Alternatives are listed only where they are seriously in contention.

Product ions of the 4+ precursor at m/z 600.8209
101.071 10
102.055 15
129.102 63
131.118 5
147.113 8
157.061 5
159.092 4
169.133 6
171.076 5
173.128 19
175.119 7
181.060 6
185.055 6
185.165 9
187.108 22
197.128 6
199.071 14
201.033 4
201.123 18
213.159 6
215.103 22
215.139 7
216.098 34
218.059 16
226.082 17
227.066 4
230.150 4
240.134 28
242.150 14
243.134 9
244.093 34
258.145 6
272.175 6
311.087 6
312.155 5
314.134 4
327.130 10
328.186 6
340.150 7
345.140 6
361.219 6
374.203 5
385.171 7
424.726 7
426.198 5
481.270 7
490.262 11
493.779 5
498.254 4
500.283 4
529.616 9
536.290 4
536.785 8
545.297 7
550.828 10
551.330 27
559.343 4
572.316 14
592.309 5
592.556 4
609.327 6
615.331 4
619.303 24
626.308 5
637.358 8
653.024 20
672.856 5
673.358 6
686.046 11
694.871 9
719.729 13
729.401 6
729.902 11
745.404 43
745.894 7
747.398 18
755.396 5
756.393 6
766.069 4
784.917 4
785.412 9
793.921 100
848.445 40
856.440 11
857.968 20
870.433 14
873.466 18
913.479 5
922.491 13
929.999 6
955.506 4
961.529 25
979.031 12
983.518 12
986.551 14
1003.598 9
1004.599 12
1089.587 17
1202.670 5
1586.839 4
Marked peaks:
mz,ion
175.12,y1 +R
361.22,y3 +VS
490.26,y4 +E
619.30,y5 +E
747.40,y6 +K
374.20,y6^2
848.45,y7 +T
424.73,y7^2
961.53,y8 +I
481.27,y8^2
1089.59,y9 +Q
545.30,y9^2
1202.67,y10 +L
637.36,y11^2 +A
694.87,y12^2 +D
1586.84,y14 +PT
793.92,y14^2
529.62,y14^3
857.97,y15^2 +K
572.32,y15^3
922.49,y16^2 +E
615.33,y16^3
979.03,y17^2 +I
653.02,y17^3
686.05,y18^3 +V
719.73,y19^3 +T
244.09,b2 +NE
345.14,b3 +T
536.29,y9-H2O^2
536.79,y9-NH3^2
784.92,y14-H2O^2
785.41,y14-NH3^2
913.48,y16-H2O^2
226.08,b2-H2O
227.07,b2-NH3
327.13,b3-H2O
426.20,b4-H2O
498.25,b9-NH3^2
216.10,a2
173.13,internal-TV-CO
185.17,internal-VI-CO
187.11,internal-VS
197.13,internal-IT-H2O
201.12,internal-TV
213.16,internal-VI
215.14,internal-IT
230.15,internal-TK
240.13,internal-EK-H2O
242.15,internal-LQ
243.13,internal-IE
258.15,internal-EK
314.13,internal-PTD
385.17,internal-PTDA
626.31,internal-PTDALQ
101.07,imm. Q
102.06,imm. E
Match: NETVIEKPTDALQITKEEVSR
Chance of being right: 99%
Lower-ranked matches: -
PTMs: none
Elemental formula: C102H174N28O38
Calculated monoisotopic mass: 2399.2544 Da
Error: +0.0 ppm
Explained intensity: 62%
Bond coverage: 17 of 20
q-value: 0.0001
Taxon: Homo sapiens
Neutral mass: 2399.254 Da
Order not shown by the fragments: N1-E2, P8-T9, V19-S20

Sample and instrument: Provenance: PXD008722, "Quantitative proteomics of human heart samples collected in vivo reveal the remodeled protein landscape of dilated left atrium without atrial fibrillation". The sample was sourced from Homo sapiens. The sample: material: right atrium biopsy; clinical group: mitral valve regurgitation; fraction: 4. The peptides result from digestion with trypsin. Note that the data were acquired on Q Exactive with HCD fragmentation.